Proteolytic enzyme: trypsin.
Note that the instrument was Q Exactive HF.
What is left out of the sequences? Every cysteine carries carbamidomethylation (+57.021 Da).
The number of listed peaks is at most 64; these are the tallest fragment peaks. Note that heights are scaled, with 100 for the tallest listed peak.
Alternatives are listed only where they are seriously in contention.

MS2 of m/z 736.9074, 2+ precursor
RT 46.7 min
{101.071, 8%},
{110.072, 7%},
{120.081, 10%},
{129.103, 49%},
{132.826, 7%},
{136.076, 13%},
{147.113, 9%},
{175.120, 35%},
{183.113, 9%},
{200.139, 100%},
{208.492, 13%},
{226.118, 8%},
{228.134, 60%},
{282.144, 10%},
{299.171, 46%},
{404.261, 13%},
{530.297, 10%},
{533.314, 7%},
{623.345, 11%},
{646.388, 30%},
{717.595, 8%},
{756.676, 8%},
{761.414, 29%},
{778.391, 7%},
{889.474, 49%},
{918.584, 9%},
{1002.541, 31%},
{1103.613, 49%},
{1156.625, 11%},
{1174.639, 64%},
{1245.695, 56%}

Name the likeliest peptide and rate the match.
NLAATLQDIETKR
How sure: very strong, 99%
Not ruled out: nothing close

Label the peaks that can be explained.
101.07,Q immonium
175.12,y(1)
200.14,a(2)
228.13,b(2)
282.14,b(3)-NH3
299.17,b(3)
404.26,y(3)
533.31,y(4)
623.35,y(11) 2+
646.39,y(5)
761.41,y(6)
889.47,y(7)
1002.54,y(8)
1103.61,y(9)
1156.63,y(10)-H2O
1174.64,y(10)
1245.70,y(11)

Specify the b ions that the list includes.
b2 and b3.

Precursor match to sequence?
By calculation the m/z is 736.9070, which means an error of +0.5 ppm.

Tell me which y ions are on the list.
y1, y3, y4, y5, y6, y7, y8, y9, y10 and y11.

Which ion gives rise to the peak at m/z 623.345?
m/z 623.345 is identified as y(11) 2+, representing the last 11 residues (AATLQDIETKR), charge 2+.